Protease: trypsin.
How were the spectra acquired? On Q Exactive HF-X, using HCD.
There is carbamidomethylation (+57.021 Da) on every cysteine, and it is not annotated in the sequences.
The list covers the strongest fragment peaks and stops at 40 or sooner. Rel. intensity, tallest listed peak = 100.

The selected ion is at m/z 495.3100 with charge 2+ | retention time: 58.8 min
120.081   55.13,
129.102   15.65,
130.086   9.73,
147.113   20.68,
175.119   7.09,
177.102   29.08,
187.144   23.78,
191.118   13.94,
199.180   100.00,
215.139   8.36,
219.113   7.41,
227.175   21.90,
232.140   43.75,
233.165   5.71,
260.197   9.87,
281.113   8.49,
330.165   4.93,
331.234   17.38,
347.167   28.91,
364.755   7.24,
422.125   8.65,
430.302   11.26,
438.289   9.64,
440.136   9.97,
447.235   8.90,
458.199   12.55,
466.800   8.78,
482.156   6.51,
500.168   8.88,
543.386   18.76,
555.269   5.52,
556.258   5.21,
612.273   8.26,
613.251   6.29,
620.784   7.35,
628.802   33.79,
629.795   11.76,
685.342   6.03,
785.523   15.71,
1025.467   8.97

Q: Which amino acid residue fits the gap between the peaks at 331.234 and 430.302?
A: The interval measures 99.068 and matches valine (V), residue mass 99.068.

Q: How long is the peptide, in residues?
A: Its length is 8 residues.

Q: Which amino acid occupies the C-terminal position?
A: The residue is lysine (K).

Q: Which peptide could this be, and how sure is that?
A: {"GFK(gg)LVALK": "near certain, 99%"}

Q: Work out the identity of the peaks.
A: 147.11 = y(1); 260.20 = y(2); 331.23 = y(3); 430.30 = y(4); 543.39 = y(5); 785.52 = y(6); 466.80 = y(7)^2; 447.24 = b(3); 129.10 = y(1)-H2O; 130.09 = y(1)-NH3; 177.10 = a(2); 120.08 = imm F

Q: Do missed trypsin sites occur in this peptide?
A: The peptide contains none.

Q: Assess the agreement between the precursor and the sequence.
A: The calculated m/z comes out at 495.3108, for an error of -1.5 ppm.